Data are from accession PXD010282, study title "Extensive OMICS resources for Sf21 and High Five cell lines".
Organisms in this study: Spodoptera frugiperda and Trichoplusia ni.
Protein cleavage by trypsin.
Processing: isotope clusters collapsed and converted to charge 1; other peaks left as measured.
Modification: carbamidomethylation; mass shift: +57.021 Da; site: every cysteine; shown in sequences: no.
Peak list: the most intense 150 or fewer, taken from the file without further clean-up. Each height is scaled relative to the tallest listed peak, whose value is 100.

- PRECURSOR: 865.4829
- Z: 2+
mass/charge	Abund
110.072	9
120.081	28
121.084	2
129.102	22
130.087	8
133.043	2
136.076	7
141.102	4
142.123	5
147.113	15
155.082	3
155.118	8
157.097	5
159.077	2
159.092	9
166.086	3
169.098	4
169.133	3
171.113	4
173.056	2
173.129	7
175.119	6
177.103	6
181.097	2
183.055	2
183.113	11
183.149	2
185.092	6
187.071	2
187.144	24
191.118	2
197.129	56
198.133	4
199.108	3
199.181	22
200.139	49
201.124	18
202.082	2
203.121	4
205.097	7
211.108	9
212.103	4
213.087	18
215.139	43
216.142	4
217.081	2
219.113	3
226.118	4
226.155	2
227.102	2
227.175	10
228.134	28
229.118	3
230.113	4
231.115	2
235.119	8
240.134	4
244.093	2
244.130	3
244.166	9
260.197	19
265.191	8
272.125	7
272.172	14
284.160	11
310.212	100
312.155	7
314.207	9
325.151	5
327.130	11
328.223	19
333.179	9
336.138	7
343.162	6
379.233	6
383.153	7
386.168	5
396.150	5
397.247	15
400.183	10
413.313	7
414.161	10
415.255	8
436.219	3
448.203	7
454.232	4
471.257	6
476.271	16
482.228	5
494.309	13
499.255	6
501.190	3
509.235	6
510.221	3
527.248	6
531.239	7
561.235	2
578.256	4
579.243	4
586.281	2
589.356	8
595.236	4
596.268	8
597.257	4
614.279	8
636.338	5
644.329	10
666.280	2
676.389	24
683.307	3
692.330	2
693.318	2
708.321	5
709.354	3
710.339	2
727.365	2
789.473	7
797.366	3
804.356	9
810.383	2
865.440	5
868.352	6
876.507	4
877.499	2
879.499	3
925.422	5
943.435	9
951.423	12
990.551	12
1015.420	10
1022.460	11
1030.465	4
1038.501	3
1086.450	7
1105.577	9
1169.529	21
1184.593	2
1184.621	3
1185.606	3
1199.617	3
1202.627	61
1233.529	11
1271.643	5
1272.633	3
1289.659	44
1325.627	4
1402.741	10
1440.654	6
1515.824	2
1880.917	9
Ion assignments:
y1-H2O: 129.102
y1-NH3: 130.087
y1: 147.113
int. SP-CO: 157.097
int. IS-CO: 173.129
int. IS-H2O: 183.113
int. SP: 185.092
a2: 187.144
b2-H2O: 197.129
b2-H2O M+1: 198.133
int. LI-CO: 199.181
int. IS: 201.124
int. NS: 202.082
int. PD: 213.087
b2: 215.139
b2 M+1: 216.142
int. TD: 217.081
int. LI: 227.175
int. DL: 229.118
y2: 260.197
b3-H2O: 310.212
int. LIS: 314.207
int. PDN: 327.130
b3: 328.223
int. SPDN: 414.161
int. TLIS: 415.255
y4: 476.271
int. PDNSL: 527.248
y5: 589.356
int. PDNSLS: 614.279
y6: 676.389
y7: 789.473
y8: 876.507
y9: 990.551
y10: 1105.577
y11-H2O: 1184.621
y11-NH3: 1185.606
y11: 1202.627
y12-H2O: 1271.643
y12: 1289.659
y13: 1402.741
y14: 1515.824
Suggested sequence: ITLISPDNSLSITDLK (very strong, 99%)
Modified residues: none
Formula: C76H132N18O27
Theoretical neutral mass: 1728.9509 Da
Error: +0.2 ppm
Explained intensity: 50%
Backbone bonds with an ion: 13 of 15
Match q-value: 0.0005
Order taken from the database: I1-T2, T13-D14